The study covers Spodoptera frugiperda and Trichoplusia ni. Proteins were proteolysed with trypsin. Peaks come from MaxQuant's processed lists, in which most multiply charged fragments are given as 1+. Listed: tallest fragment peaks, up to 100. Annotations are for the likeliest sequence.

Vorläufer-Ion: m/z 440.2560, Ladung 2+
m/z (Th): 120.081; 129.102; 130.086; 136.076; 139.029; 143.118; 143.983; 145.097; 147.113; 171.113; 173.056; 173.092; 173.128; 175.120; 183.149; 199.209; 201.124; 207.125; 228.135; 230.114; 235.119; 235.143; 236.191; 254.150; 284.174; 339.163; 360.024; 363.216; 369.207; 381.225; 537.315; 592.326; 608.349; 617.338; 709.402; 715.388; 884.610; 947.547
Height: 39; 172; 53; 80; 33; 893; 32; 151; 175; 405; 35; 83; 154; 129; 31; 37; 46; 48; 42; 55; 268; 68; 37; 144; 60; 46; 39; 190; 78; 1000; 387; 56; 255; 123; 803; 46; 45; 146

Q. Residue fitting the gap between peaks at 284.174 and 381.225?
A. That is a gap of 97.051, so it matches proline (P) (residue mass 97.053).

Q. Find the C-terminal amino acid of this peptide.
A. Lysine, symbol K.

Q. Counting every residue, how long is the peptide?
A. Residue count: 9.

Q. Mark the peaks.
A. 381.225 -> y3+, 143.118 -> a2+, 709.402 -> y7+, 171.113 -> b2+, 537.315 -> y5+, 235.119 -> int. PH, 608.349 -> y6+, 363.216 -> y3-H2O+, 147.113 -> y1+, 129.102 -> y1-H2O+, 173.128 -> int. VT-CO, 145.097 -> int. TA-CO, 254.150 -> b3-H2O+, 173.092 -> int. TA, 284.174 -> y2+, 230.114 -> int. TAG, 130.086 -> y1-NH3+, 207.125 -> int. PH-CO, 715.388 -> b8-H2O+, 201.124 -> int. VT, 228.135 -> int. AGV

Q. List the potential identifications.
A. {"AVTAGVPHK": 0.99}

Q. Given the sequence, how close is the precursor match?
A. By calculation the m/z is 440.2560, which means an error of +0.1 ppm.

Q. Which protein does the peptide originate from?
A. Pescadillo homolog (LOC118266870, A0A9R0EIL6, Spodoptera frugiperda), residues 521 to 529 (shared; other genes: 1).